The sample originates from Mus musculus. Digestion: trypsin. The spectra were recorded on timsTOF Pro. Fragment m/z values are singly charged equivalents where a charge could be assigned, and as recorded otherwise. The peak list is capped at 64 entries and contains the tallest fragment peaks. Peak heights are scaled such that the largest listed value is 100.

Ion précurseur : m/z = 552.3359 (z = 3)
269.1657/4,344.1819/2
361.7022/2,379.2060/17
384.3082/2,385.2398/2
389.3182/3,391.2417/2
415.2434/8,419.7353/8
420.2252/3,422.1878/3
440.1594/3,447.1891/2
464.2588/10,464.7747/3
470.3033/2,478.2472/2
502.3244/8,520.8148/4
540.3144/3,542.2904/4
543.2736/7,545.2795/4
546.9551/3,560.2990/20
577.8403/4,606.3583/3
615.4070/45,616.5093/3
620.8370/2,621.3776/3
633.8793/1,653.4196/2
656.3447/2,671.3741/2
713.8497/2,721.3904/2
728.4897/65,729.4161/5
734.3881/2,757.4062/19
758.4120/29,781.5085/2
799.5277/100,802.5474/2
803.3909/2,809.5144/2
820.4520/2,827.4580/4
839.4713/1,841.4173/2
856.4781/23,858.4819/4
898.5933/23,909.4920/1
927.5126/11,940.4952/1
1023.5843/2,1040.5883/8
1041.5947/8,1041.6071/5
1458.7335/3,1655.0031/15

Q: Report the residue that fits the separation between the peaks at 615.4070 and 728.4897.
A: Gap: 113.0827 | Match: leucine or isoleucine (L/I) | Residue mass: 113.0841

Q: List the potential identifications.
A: KADVEK[hydroxyisobutyryl]VALLLLEK, 0.90

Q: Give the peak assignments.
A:
ion	m/z
EK[hydroxyisobutyryl] internal	344.1819
b6^2+	379.2060
K[hydroxyisobutyryl]VA internal	385.2398
b7-H2O^2+	419.7353
b7-NH3^2+	420.2252
b8^2+	464.2588
y4	502.3244
b5	543.2736
y5	615.4070
y10^2+	621.3776
b11^2+	633.8793
y6	728.4897
a6	729.4161
b6	757.4062
y7-H2O	781.5085
y7	799.5277
b7	856.4781
y8	898.5933
b8-H2O	909.4920
b8	927.5126
b9-NH3	1023.5843
b9	1040.5883
b9 isotope	1041.5947
prec	1655.0031

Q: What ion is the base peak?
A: That peak, m/z 799.5277, is y7: the last 7 residues (ALLLLEK), charge 1+.

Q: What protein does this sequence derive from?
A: Mitochondrial inner membrane m-AAA protease component AFG3L2 (Afg3l2, Q8JZQ2), residues 719 to 732.